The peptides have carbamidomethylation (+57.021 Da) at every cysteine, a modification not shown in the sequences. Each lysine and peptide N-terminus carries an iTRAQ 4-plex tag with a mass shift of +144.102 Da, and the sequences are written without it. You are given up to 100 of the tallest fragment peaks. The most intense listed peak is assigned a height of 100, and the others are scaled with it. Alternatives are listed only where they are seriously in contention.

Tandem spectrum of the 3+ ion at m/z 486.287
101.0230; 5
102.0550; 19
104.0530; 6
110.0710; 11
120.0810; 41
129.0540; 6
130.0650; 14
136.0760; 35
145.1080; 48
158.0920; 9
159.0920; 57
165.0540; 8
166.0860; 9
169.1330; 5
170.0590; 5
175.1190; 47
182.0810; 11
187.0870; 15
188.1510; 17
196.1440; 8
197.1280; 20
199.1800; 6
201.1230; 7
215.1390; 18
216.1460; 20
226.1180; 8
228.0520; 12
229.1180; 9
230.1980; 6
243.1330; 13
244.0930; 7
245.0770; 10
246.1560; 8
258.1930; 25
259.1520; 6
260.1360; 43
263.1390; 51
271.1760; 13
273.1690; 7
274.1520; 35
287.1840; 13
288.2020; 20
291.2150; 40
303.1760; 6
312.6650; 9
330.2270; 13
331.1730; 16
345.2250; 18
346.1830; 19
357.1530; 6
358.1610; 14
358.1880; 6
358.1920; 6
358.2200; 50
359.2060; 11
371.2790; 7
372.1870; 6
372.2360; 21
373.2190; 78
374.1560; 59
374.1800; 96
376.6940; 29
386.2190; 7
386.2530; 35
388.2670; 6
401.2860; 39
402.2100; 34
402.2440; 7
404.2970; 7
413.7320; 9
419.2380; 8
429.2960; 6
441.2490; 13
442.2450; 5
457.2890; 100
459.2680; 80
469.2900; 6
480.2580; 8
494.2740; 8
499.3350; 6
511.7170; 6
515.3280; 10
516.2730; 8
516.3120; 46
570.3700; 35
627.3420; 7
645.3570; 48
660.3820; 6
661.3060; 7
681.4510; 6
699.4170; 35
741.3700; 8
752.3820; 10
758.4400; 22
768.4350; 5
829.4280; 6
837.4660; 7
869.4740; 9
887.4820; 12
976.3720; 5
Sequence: IQAIELEDLLR (0.99)
Modified residues: only the fixed ones
Chemical formula: C62[13C]3H113N16[15N]O20
Matched intensity: 31%
Bonds covered: 10 of 10
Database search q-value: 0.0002
From protein: Biglycan (Bgn, P28653)
Location: 242-252
Taxon: Mus musculus
Neutral mass: 1455.839 Da
Fragment annotation: 457.2890 = b3 | 145.1080 = cleaved tag | 645.3570 = y5 | 175.1190 = y1 | 516.3120 = y4 | 401.2860 = y3 | 386.2530 = b2 | 570.3700 = b4 | 699.4170 = b5 | 258.1930 = b1 | 758.4400 = y6 | 288.2020 = y2 | 102.0550 = imm E | 358.1610 = int(LED) | 271.1760 = y2-NH3 | 887.4820 = y7 | 158.0920 = y1-NH3 | 869.4740 = y7-H2O | 627.3420 = y5-H2O | 230.1980 = a1 | 429.2960 = a3

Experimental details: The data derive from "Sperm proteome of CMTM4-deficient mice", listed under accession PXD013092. In terms of species, the sample is from Mus musculus. The sample: material: sperm; itraq mix: Cmtm4 knockout and wild type. Proteins were digested with trypsin. Acquisition was done on Q Exactive.